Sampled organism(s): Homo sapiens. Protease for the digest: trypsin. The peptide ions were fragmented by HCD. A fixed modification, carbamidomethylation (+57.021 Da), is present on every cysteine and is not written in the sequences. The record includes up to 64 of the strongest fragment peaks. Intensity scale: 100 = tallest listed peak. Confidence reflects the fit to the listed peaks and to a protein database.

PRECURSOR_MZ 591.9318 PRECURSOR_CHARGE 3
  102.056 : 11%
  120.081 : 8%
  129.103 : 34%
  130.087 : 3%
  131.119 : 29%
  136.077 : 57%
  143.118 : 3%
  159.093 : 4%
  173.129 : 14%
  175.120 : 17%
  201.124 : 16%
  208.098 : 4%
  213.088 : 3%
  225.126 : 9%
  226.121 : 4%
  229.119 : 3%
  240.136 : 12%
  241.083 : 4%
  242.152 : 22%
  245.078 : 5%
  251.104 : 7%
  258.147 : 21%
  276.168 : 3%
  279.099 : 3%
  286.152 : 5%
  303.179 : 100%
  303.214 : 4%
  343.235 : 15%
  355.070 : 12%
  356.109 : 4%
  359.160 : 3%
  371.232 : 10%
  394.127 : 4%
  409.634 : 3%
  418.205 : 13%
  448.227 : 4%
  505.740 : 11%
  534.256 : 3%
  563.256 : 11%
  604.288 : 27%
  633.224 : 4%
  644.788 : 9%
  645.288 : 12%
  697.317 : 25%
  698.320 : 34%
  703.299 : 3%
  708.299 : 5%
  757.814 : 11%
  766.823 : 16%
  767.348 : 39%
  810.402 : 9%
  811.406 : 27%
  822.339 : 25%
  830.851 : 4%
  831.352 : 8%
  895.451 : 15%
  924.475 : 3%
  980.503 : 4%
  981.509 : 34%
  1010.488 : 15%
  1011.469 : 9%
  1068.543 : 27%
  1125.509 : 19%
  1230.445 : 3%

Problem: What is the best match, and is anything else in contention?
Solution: IQEDYN[Deamidated]DKYWDQR - secure, 99%

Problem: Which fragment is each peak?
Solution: 303.179 (y2); 136.077 (Y immonium); 767.348 (y5); 604.288 (y4); 822.339 (y12-NH3 2+); 242.152 (b2); 1125.509 (y8); 175.120 (y1); 766.823 (y11 2+); 895.451 (y6); 418.205 (y3); 645.288 (y9 2+ 13C); 505.740 (y7 2+); 563.256 (y8 2+); 102.056 (E immonium); 757.814 (y11-H2O 2+); 644.788 (y9 2+); 225.126 (b2-NH3); 831.352 (y12 2+ 13C); 251.104 (internal-DY-CO); 286.152 (y2-NH3); 245.078 (internal-ED); 830.851 (y12 2+); 394.127 (internal-DYN[Deamidated]); 159.093 (W immonium); 448.227 (y6 2+); 279.099 (internal-DY); 359.160 (internal-N[Deamidated]DK)

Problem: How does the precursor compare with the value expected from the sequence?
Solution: m/z (calc) = 591.9287; error = +5.3 ppm.

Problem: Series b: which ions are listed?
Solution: b2.

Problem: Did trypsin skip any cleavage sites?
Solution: n = 1; after K8.